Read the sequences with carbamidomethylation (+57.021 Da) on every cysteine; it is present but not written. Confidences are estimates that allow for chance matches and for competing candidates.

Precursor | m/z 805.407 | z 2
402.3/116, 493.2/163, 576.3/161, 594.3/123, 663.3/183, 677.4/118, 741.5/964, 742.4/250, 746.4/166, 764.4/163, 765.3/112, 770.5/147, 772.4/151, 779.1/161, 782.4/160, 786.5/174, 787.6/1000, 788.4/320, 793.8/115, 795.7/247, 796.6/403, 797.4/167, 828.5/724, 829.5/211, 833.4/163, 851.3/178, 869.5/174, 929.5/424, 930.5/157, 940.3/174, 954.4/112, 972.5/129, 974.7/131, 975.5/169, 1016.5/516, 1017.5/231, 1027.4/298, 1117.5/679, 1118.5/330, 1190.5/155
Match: YTEVTSTSPELLNR - good
Modifications: none; Formula: C69H112N18O26; Bond coverage: 6 of 13; Measured neutral mass: 1608.799 Da; Residues the ladder does not order: Y1-V4, P9-L11, L12-R14
Peak annotations: y3 (402.3), y6 (741.5), y7 (828.5), y8 (929.5), y9 (1016.5), y10 (1117.5), b4 (493.2), b5 (594.3), b7 (782.4), b8 (869.5), b5-H2O (576.3), b6-H2O (663.3), b7-H2O (764.4), b8-H2O (851.3), b11-H2O (1190.5), precursor-H2O++ (796.6), y6 isotope (742.4), y7 isotope (829.5), y8 isotope (930.5), y9 isotope (1017.5), y10 isotope (1118.5)

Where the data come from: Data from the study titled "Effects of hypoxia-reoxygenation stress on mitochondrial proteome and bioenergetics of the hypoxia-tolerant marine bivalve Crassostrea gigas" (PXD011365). Sample: Magallana gigas. Digestion: trypsin. Fragments were measured at unit resolution, so match them within 0.5 m/z.